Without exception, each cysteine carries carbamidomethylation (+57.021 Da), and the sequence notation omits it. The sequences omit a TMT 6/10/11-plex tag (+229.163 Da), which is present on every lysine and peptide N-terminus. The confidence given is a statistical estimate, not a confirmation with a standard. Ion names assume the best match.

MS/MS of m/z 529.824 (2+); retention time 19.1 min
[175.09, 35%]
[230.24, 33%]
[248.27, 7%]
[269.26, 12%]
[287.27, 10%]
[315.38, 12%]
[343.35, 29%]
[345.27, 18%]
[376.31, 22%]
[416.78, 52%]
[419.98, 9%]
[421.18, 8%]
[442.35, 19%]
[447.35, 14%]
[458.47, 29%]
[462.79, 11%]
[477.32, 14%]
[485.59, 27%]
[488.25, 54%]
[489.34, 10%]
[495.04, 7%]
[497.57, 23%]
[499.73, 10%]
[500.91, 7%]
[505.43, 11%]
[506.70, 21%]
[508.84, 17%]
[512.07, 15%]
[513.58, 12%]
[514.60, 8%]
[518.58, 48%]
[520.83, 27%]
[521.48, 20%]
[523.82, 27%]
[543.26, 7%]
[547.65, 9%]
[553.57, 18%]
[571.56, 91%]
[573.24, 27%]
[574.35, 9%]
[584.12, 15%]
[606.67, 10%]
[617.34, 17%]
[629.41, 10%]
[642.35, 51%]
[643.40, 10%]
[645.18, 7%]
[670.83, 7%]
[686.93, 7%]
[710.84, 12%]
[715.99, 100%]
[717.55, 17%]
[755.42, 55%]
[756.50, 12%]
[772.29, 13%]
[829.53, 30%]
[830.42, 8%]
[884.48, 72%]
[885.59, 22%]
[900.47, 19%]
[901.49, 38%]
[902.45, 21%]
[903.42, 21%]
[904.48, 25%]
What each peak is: 175.09 [y1 +R], 488.25 [y4 +AIE], 617.34 [y5 +E], 343.35 [b1 +L], 442.35 [b2 +V], 642.35 [b4 +EA], 755.42 [b5 +I], 884.48 [b6 +E], 543.26 [a3], 520.83 [parent-H2O++], 489.34 [y4 13C], 643.40 [b4 13C], 756.50 [b5 13C], 885.59 [b6 13C]
Possible sequences:
1. LVEAIER (possible, 50%)
2. LVEALER (possible, 50%)
Observed mass: 1057.633 Da

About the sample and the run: This one is from Homo sapiens. Experimental condition: material: cells (streptavidin-enriched proximity-labeled proteins); genotype: doxycycline-inducible AT1R-APEX overexpression; extract: biotin-streptavidin enrichment; method: TMT multiplexed labeling, Orbitrap. Protein digestion was performed with trypsin. Fragmentation: CID. Fragments were measured at unit resolution, so match them within 0.5 m/z.